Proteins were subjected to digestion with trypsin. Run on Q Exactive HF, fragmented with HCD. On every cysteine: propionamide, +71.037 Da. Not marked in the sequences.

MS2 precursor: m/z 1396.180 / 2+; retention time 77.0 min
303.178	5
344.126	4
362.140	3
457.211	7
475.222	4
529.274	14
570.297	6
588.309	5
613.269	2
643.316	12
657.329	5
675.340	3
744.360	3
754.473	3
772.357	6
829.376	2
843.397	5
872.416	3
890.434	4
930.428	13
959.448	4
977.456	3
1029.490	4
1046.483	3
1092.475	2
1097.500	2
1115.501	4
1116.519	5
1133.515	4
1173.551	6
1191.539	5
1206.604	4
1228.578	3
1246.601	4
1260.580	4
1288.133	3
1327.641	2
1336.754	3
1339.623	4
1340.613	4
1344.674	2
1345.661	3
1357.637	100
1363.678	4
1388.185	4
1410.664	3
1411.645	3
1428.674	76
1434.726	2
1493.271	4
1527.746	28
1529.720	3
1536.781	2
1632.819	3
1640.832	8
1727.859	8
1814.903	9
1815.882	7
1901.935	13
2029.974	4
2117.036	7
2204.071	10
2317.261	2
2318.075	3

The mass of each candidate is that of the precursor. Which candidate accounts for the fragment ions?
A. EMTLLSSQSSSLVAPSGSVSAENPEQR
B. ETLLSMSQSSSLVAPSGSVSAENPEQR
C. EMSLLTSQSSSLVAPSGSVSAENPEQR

Best fit: A

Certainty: 0.99
Identified fragments:
1357.637  y13
1428.674  y14
1527.746  y15
529.274  y4
930.428  y8
1901.935  y19
643.316  y5
2204.071  y22
1814.903  y18
1727.859  y17
1640.832  y16
457.211  b4-H2O
2117.036  y21
1173.551  y11
772.357  y6
570.297  b5-H2O
843.397  y7
303.178  y2
1116.519  y10
657.329  b6-H2O
588.309  b5
1029.490  y9
959.448  b9-H2O
1340.613  y13-NH3
1133.515  b11-H2O
1206.604  y24-H2O++
1246.601  b12-H2O
2029.974  y20
1339.623  y13-H2O
1260.580  y12
1363.678  b13
890.434  b8
344.126  b3-H2O
475.222  b4
1410.664  y14-H2O
977.456  b9
362.140  b3
744.360  b7-H2O
1411.645  y14-NH3
872.416  b8-H2O
1345.661  b13-H2O
675.340  b6
1046.483  b10-H2O
1434.726  b14